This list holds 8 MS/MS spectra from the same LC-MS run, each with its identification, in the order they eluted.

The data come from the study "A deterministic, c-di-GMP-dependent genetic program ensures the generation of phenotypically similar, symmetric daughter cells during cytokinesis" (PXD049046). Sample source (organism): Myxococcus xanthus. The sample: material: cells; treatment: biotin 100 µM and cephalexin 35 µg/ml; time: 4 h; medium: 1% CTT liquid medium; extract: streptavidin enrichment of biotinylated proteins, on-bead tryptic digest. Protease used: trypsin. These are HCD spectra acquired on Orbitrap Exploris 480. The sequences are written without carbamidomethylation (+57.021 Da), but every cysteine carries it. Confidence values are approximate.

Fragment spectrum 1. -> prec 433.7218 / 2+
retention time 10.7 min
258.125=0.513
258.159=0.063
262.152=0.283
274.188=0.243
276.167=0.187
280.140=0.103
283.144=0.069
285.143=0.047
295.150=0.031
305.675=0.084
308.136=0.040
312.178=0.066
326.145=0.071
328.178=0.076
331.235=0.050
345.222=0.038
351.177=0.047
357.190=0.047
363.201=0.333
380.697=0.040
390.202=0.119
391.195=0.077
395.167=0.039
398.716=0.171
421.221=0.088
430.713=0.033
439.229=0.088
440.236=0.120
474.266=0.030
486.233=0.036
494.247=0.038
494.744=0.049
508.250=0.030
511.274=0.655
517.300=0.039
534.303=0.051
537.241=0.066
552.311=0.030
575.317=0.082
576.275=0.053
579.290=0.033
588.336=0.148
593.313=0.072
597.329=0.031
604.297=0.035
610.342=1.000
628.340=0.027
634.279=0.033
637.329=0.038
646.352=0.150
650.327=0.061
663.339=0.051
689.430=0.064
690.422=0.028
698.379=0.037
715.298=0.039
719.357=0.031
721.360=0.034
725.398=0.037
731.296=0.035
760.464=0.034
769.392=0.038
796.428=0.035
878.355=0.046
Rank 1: GYATEAVR
Posterior probability: 90%
Also possible: nothing close
Backbone bonds with an ion: 5 of 7
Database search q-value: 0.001
Peak identities: 274.188 y_2, 646.352 y_6, 575.317 y_5, 345.222 y_3, 474.266 y_4, 628.340 y_6-H2O
Probably mixed in: AWVAQHR (2+), giving 258.125 b_2, 312.178 y_2, 357.190 b_3, 440.236 y_3, 511.274 y_4, 610.342 y_5

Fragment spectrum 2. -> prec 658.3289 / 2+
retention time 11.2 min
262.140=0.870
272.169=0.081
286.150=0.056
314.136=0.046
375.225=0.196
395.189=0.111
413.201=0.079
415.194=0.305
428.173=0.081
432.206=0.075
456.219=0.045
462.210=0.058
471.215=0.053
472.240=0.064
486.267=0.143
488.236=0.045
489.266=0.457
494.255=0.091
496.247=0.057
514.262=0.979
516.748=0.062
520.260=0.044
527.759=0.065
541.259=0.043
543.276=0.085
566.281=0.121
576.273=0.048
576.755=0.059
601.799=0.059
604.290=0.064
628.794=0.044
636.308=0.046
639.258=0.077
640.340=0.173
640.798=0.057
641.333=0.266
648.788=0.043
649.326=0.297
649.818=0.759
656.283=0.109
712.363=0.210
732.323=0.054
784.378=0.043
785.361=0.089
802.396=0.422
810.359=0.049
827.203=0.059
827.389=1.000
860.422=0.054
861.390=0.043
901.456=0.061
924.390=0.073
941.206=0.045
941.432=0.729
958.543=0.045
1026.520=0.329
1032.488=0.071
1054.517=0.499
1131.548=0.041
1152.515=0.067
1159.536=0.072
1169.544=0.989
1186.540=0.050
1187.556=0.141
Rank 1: REEVPTDNLDK
Posterior probability: 99%
Also possible: nothing close
Backbone bonds with an ion: 9 of 10
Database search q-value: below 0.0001
Peak identities: 827.389 b_7, 1169.544 b_10, 514.262 b_4, 262.140 y_2, 649.818 prec-NH3++, 941.432 b_8, 1054.517 b_9, 489.266 y_4, 802.396 y_7, 1026.520 a_9, 415.194 b_3, 649.326 prec-H2O++, 712.363 b_6, 375.225 y_3, 486.267 a_4, 785.361 y_7-NH3, 413.201 internal-VPTD, 1159.536 y_10, 1152.515 b_10-NH3, 527.759 b_9++, 604.290 y_5, 472.240 y_4-NH3, 901.456 y_8, 576.755 b_10-NH3++, 462.210 b_8-H2O++, 496.247 b_4-H2O, 286.150 b_2, 471.215 b_8++, 810.359 b_7-NH3, 576.273 b_10-H2O++, 314.136 internal-PTD, 541.259 internal-PTDNL, 784.378 y_7-H2O

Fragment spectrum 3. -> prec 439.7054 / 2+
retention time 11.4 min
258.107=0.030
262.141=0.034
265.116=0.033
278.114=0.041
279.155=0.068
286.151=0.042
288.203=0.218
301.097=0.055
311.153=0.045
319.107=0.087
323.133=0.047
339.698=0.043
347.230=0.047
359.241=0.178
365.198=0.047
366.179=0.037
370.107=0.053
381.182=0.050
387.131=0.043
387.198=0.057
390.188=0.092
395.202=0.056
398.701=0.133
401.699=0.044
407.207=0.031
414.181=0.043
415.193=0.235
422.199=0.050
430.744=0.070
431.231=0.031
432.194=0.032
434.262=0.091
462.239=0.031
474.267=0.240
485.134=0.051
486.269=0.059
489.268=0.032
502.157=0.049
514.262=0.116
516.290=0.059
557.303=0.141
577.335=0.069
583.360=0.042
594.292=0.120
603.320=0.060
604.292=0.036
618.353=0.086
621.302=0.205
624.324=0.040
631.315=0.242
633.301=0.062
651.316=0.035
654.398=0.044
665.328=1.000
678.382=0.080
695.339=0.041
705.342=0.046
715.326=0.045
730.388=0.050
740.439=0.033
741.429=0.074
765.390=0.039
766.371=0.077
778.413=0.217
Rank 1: EQM[Oxidation]DALR
Posterior probability: 98%
Also possible: nothing close
Backbone bonds with an ion: 4 of 6
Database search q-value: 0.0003
Peak identities: 474.267 y_4, 288.203 y_2, 621.302 y_5, 359.241 y_3, 557.303 y_5-CH4SO, 279.155 y_5-CH4SO++, 502.157 b_4-H2O, 311.153 y_5++, 387.131 b_3-H2O, 366.179 y_6-H2O++, 258.107 b_2
Probably mixed in: REEVPTDNLDK (3+), giving 262.141 y_2, 286.151 b_2, 415.193 b_3, 489.268 y_4, 514.262 b_4, 604.292 y_5, 705.342 y_6

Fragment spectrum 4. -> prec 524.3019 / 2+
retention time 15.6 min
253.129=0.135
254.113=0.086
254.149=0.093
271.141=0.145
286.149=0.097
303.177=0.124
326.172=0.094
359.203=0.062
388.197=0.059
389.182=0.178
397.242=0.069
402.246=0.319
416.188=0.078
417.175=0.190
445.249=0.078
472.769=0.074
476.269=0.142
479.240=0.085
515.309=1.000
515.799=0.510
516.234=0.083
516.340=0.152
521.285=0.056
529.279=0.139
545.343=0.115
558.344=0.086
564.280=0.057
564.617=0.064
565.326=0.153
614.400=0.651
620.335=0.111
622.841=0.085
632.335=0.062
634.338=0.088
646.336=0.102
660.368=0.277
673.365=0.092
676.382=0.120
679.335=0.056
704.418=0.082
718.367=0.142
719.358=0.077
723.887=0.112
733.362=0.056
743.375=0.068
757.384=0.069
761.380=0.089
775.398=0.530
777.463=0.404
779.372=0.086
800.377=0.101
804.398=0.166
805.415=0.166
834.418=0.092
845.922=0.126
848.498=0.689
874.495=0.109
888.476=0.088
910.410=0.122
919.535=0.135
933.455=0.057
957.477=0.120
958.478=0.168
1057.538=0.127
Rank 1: QAAYVIVQR
Posterior probability: 99%
Also possible: nothing close
Backbone bonds with an ion: 6 of 8
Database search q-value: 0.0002
Peak identities: 848.498 y_7, 614.400 y_5, 777.463 y_6, 402.246 y_3, 417.175 b_4-NH3, 271.141 b_3, 253.129 b_3-H2O, 919.535 y_8, 303.177 y_2, 286.149 y_2-NH3, 254.113 b_3-NH3, 416.188 b_4-H2O

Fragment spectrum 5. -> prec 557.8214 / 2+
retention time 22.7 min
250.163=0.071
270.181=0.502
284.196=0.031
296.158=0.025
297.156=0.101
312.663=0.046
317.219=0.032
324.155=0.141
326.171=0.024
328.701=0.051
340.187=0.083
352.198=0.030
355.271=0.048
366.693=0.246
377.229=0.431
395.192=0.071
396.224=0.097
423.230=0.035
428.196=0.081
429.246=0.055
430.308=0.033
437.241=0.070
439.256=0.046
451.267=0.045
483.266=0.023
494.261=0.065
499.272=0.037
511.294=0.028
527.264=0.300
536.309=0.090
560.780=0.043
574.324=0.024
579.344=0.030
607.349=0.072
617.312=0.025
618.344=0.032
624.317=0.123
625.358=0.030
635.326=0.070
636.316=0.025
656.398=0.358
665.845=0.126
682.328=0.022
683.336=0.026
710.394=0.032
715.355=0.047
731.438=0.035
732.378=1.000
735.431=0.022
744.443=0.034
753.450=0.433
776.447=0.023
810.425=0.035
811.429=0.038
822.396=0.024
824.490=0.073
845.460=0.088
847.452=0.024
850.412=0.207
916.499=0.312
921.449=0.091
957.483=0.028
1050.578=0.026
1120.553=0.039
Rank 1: VVALPGFQQR
Posterior probability: 90%
Also possible: nothing close
Backbone bonds with an ion: 4 of 9
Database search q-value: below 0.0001
Peak identities: 732.378 y_6, 270.181 b_3, 916.499 y_8, 366.693 y_6++, 845.460 y_7, 635.326 y_5, 715.355 y_6-NH3, 423.230 y_7++, 284.196 internal-VAL
Probably mixed in: VPAQMPPEAPPELVAK (3+), giving 317.219 y_3, 396.224 b_4, 527.264 b_5, 624.317 b_6, 656.398 y_6, 753.450 y_7, 824.490 y_8, 850.412 b_8, 921.449 b_9, 1050.578 y_10

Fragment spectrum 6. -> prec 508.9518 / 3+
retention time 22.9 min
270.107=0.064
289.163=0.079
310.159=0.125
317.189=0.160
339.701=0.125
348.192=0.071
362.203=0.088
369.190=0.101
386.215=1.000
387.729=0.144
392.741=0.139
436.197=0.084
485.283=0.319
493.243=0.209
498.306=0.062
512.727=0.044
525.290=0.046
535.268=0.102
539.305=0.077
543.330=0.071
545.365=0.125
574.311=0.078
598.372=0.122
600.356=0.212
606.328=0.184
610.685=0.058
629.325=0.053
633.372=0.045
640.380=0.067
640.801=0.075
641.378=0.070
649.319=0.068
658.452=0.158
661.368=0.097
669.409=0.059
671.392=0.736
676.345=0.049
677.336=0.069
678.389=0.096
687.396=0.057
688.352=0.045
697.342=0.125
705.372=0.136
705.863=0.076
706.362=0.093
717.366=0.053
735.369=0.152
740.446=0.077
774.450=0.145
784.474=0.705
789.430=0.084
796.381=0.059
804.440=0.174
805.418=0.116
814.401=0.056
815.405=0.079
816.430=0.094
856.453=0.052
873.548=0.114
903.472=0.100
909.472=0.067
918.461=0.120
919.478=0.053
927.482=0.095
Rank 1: ILSVQADEAIVPGGR
Posterior probability: 90%
Also possible: nothing close
Backbone bonds with an ion: 6 of 14
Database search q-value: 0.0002
Peak identities: 386.215 y_4, 485.283 y_5, 606.328 y_12++, 598.372 y_6, 369.190 y_4-NH3, 927.482 b_9, 289.163 y_3, 909.472 b_9-H2O, 669.409 y_7, 856.453 b_8
Probably mixed in: LVVGLVGM[Oxidation]GR (2+), giving 436.197 y_4, 535.268 y_5, 705.372 y_7, 804.440 y_8

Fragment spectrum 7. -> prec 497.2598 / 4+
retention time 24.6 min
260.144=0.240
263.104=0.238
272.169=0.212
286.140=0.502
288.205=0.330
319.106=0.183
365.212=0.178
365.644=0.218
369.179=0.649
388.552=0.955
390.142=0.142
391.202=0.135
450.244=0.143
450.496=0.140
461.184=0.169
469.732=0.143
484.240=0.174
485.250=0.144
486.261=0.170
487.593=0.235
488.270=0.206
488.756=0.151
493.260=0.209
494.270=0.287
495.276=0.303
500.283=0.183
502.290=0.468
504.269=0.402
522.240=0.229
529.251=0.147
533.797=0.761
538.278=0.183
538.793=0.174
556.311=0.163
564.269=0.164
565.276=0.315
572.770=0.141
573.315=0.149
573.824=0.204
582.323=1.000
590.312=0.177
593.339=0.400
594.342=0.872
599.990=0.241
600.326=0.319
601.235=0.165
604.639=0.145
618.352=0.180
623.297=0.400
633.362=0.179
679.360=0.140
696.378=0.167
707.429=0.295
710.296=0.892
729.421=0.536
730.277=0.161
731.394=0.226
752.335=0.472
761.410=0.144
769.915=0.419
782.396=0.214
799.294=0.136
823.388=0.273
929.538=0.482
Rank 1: GMMKFDIPHSLPKEEVK
Posterior probability: 99%
Also possible: nothing close
Backbone bonds with an ion: 11 of 16
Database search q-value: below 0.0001
Peak identities: 582.323 y_10++, 388.552 y_10+++, 710.296 b_6, 533.797 y_9++, 729.421 y_6, 929.538 y_8, 769.915 y_13++, 504.269 y_4, 600.326 y_15+++ isotope, 823.388 b_7, 599.990 y_15+++, 522.240 internal-MKFD, 365.212 y_6++, 484.240 internal-PKEE, 486.261 y_4-H2O, 696.378 y_12++, 556.311 y_14+++, 573.315 y_10-H2O++, 529.251 b_9++, 761.410 y_13-NH3++, 450.244 y_15++++, 572.770 b_10++, 450.496 y_15++++ isotope

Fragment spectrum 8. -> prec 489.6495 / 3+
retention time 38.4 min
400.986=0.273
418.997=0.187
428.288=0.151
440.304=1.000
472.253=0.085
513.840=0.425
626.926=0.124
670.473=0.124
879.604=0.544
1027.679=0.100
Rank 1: DVILFPLLKPLAK
Posterior probability: 90%
Also possible: nothing close
Backbone bonds with an ion: 4 of 12
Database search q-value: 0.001
Peak identities: 440.304 y_8++, 879.604 y_8, 513.840 y_9++, 428.288 y_4, 626.926 y_11++